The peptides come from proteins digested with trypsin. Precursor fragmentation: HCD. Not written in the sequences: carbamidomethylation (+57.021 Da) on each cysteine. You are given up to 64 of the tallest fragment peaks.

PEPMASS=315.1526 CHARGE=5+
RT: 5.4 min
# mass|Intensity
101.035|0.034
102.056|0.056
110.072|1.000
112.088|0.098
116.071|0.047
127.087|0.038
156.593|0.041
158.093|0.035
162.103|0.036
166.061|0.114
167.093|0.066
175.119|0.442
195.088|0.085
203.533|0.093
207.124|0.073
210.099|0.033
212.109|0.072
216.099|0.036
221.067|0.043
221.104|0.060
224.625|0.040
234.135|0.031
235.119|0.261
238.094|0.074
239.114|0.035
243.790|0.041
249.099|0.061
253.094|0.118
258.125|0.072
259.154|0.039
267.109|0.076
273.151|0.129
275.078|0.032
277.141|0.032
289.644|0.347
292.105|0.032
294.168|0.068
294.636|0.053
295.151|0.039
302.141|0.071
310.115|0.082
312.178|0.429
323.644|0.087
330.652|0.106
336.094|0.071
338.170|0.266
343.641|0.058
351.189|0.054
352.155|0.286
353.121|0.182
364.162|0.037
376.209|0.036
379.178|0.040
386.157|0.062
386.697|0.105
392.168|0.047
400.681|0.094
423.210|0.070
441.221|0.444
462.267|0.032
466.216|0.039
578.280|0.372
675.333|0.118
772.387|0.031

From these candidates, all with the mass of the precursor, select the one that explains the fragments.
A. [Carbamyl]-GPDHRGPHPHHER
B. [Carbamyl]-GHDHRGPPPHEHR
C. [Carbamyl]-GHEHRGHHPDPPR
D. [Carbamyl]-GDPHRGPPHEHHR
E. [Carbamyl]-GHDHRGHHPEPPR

Answer: B
Counting the matched b and y ions gives 7 for A, 17 for B, 4 for C, 7 for D and 7 for E.

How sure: 99%
Fragment ions:
175.119 y1
312.178 y2
156.593 y2^2+
441.221 y3
578.280 y4
289.644 y4^2+
675.333 y5
338.170 y5^2+
772.387 y6
386.697 y6^2+
101.035 b1
238.094 b2
353.121 b3
323.644 b5^2+
216.099 b5^3+
352.155 b6^2+
400.681 b7^2+
158.093 y1-NH3
294.168 y2-H2O
295.151 y2-NH3
423.210 y3-H2O
212.109 y3-H2O^2+
343.641 b6-NH3^2+
392.168 b7-NH3^2+
210.099 a2
207.124 int PH-CO
235.119 int PH
239.114 int HE-CO
249.099 int HE-H2O
253.094 int HD
267.109 int HE
351.189 int HRG
364.162 int PHE
466.216 int DHRG
102.056 E immonium
110.072 H immonium
112.088 R-NH3 immonium